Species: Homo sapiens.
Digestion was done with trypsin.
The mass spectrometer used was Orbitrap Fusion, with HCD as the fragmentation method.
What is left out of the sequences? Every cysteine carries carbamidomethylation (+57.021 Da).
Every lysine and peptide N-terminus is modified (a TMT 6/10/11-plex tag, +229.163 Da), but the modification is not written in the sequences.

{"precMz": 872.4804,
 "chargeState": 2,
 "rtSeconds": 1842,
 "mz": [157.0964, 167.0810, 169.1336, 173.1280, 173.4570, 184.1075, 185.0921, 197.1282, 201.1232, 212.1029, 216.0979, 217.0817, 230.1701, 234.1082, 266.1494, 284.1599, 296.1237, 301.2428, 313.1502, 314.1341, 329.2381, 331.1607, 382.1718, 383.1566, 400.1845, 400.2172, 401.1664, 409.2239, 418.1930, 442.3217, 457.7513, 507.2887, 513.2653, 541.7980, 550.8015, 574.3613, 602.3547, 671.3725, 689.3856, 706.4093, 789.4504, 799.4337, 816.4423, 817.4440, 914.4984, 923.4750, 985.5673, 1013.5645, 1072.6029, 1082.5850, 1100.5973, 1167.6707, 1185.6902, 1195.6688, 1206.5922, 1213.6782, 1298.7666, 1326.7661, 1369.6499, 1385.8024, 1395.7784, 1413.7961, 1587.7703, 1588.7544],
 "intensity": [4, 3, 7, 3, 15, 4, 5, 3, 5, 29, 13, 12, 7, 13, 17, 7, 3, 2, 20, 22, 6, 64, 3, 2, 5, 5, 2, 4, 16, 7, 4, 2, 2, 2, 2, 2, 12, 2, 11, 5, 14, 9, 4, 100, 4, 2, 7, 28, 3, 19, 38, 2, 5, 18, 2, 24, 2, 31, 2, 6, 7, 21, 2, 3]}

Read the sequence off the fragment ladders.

The precursor m/z of 872.4804 at charge 2+ translates to a neutral mass of 1742.946 Da.

y series, read from the C-terminus, starting from water plus a proton (19.018):
y2 234.1082: +215.0904 = a gap, perhaps N + T, or Q + S
y3 331.1607: +97.0525 = P
y4 418.1930: +87.0323 = S
The whole peptide (MH+) lies 1325.76 above the last y ion, matching an unassigned stretch

Reading from the N-terminal end, the b series starts at a proton (1.007):
b1 329.2381: +328.2308 = V with the terminal +229.16
b2 442.3217: +113.0836 = L/I
b3 602.3547: +160.0330 = C(+57.02)
b4 689.3856: +87.0309 = S
b5 817.4440: +128.0584 = Q
b6 914.4984: +97.0544 = P
b7 1013.5645: +99.0661 = V
b8 1100.5973: +87.0328 = S
b9 1213.6782: +113.0809 = L/I
b10 1326.7661: +113.0879 = L/I
b11 1413.7961: +87.0300 = S
From the end of the b ladder to the whole peptide (MH+, less water): 312.15 = an unassigned stretch

These singly charged ions give only part of the sequence: VLCSQPVSLLSP[gap 215.0904]. L is written for L/I.

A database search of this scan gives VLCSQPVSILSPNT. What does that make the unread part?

The gap of 215.0904 is NT, calculated 215.091.
Peptide mass: 1742.944 Da (calculated).

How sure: 99%
Peak assignments: 157.0964: int(SP-CO), 167.0810: int(SP-H2O), 169.1336: int(PV-CO), 173.1280: int(SI-CO), 184.1075: int(PN-CO), 185.0921: int(SP), 197.1282: int(PV), 201.1232: int(SI), 212.1029: int(PN), 216.0979: y2-H2O, 217.0817: y2-NH3, 230.1701: cleaved tag, 234.1082: y2, 266.1494: int(PVS-H2O), 284.1599: int(PVS), 301.2428: a1, 313.1502: y3-H2O, 314.1341: y3-NH3, 329.2381: b1, 331.1607: y3, 400.1845: y4-H2O, 401.1664: y4-NH3, 418.1930: y4, 442.3217: b2, 513.2653: y5-H2O, 574.3613: a3, 602.3547: b3, 671.3725: b4-H2O, 689.3856: b4, 789.4504: a5, 799.4337: b5-H2O, 817.4440: b5, 914.4984: b6, 985.5673: a7, 1013.5645: b7, 1072.6029: a8, 1082.5850: b8-H2O, 1100.5973: b8, 1185.6902: a9, 1195.6688: b9-H2O, 1213.6782: b9, 1298.7666: a10, 1326.7661: b10, 1385.8024: a11, 1395.7784: b11-H2O, 1413.7961: b11